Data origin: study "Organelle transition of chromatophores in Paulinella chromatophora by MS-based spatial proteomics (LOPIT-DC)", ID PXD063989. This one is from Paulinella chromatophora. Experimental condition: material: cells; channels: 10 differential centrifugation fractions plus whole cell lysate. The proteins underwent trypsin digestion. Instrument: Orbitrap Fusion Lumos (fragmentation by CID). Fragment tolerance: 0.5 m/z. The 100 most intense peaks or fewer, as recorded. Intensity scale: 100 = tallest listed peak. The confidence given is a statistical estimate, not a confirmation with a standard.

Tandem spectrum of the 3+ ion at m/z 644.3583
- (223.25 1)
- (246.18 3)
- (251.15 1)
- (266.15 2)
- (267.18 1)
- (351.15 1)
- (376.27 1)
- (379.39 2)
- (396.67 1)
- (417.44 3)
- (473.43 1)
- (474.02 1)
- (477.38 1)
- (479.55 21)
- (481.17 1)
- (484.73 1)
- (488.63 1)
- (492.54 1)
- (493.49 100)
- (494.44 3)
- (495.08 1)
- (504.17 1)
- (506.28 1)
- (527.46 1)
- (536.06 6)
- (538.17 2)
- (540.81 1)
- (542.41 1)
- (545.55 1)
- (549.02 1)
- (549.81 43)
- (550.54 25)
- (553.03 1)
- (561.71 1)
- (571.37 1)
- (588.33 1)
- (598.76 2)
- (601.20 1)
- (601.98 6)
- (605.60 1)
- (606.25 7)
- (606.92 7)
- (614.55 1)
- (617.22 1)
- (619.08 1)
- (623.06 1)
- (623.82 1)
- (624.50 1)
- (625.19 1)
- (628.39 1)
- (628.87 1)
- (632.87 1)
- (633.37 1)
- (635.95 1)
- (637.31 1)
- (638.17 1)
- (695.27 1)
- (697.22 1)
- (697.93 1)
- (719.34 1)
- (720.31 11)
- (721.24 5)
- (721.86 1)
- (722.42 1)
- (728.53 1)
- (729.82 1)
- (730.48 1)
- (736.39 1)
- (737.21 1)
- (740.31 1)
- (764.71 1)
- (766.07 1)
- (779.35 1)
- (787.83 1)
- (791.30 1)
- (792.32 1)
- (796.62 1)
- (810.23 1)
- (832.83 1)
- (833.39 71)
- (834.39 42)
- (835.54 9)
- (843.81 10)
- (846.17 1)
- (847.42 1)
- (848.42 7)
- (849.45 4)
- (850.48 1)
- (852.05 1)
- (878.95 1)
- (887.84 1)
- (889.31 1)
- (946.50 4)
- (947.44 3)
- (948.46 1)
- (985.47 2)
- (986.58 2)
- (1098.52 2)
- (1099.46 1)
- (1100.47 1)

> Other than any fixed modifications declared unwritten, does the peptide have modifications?
Yes. The peptide carries the following: a TMT 6/10/11-plex tag on the N-terminus.

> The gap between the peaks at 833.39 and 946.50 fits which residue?
The spacing comes out at 113.11. That corresponds to leucine or isoleucine (L/I), residue mass 113.08.

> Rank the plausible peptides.
[+229.1629]-YLVDAGHIPVVYEAR
Conf.: very strong, 99%

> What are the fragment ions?
b7++ (493.49), y7 (833.39), b8++ (549.81), y7 isotope (834.39), b4 (720.31), b13++ (843.81), y11++ (606.25), b6 (848.42), b4 isotope (721.24), y8 (946.50), b6 isotope (849.45), y7++ (417.44), y8 isotope (947.44), y2 (246.18), b7 (985.47)

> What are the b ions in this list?
b4, b6, b7, b8 and b13.